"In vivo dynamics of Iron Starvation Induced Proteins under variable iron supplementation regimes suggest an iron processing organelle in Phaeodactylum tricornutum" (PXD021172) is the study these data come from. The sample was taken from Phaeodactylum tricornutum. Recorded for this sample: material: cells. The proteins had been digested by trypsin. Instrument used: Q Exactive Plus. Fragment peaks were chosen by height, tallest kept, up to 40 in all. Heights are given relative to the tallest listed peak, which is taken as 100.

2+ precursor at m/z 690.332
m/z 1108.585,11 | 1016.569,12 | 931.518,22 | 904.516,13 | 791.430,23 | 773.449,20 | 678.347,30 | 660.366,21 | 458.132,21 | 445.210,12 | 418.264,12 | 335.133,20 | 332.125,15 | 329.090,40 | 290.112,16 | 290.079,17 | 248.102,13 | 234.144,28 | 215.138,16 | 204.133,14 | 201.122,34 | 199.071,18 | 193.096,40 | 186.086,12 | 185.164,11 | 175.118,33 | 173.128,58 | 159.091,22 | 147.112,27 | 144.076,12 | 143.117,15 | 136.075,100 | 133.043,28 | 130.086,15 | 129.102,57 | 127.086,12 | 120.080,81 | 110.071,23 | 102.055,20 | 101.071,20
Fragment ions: 102.055 a1 | 129.102 y1-H2O | 130.086 y1-NH3 | 133.043 immonium C(cam) | 147.112 y1 | 234.144 y2 | 329.090 b3-H2O | 332.125 int MEA | 418.264 y4 | 445.210 int IMEA | 458.132 b4-H2O | 678.347 y6 | 791.430 y7 | 904.516 y8
Call: EGC[+57.0215]ELIMEAISK
ID confidence: high, 99%
Modified residues: carbamidomethylation on C3
Formula: C57H98N14O21S2
Theoretical neutral mass: 1378.6472 Da
Share of listed intensity explained: 34%
Precursor neutral mass: 1378.649 Da